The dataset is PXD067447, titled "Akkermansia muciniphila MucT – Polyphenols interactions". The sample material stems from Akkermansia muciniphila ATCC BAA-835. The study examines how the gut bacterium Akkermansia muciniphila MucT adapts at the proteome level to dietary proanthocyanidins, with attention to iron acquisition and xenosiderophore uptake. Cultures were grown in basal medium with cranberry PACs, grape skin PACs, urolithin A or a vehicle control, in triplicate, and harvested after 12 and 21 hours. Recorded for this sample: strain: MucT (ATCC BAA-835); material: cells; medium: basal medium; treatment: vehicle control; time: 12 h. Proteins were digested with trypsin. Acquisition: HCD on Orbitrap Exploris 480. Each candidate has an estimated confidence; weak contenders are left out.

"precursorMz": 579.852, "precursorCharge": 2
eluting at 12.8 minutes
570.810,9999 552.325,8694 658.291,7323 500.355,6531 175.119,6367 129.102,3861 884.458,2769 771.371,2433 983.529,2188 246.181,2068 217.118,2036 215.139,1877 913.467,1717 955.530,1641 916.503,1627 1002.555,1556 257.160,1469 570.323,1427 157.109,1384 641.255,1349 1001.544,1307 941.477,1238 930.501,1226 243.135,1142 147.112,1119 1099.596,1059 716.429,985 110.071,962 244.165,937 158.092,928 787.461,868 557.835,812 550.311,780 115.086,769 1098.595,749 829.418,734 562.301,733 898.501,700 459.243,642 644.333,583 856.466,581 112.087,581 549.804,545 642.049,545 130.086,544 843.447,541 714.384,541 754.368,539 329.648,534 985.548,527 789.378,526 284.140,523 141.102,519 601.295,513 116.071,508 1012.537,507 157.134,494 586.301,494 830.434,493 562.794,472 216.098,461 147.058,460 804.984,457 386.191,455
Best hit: RVIAVGTTSVR
P(correct): 0.60
Close rivals: none
Precursor neutral mass: 1157.689 Da
Identified fragments:
570.810,9999 [?] 552.325,8694 [?] 658.291,7323 [?] 500.355,6531 [?] 175.119,6367 [y1] 129.102,3861 [?] 884.458,2769 [?] 771.371,2433 [?] 983.529,2188 [?] 246.181,2068 [?] 217.118,2036 [?] 215.139,1877 [?] 913.467,1717 [?] 955.530,1641 [?] 916.503,1627 [?] 1002.555,1556 [?] 257.160,1469 [y2-17] 570.323,1427 [?] 157.109,1384 [y1-18] 641.255,1349 [?] 1001.544,1307 [?] 941.477,1238 [?] 930.501,1226 [?] 243.135,1142 [?] 147.112,1119 [?] 1099.596,1059 [?] 716.429,985 [?] 110.071,962 [?] 244.165,937 [?] 158.092,928 [y1-17] 787.461,868 [?] 557.835,812 [?] 550.311,780 [?] 115.086,769 [?] 1098.595,749 [?] 829.418,734 [?] 562.301,733 [?] 898.501,700 [?] 459.243,642 [?] 644.333,583 [?] 856.466,581 [?] 112.087,581 [R-17 immonium] 549.804,545 [?] 642.049,545 [?] 130.086,544 [?] 843.447,541 [?] 714.384,541 [?] 754.368,539 [?] 329.648,534 [?] 985.548,527 [y10-17] 789.378,526 [?] 284.140,523 [?] 141.102,519 [?] 601.295,513 [?] 116.071,508 [?] 1012.537,507 [?] 157.134,494 [?] 586.301,494 [?] 830.434,493 [?] 562.794,472 [?] 216.098,461 [?] 147.058,460 [?] 804.984,457 [?] 386.191,455 [?]
Probable second peptide in the scan: RASNNDLLVR/2 at m/z 579.32, with y4 500.355, b6 658.291, b7 771.371, b8 884.458, y8 930.501, b9 983.529, y9 1001.544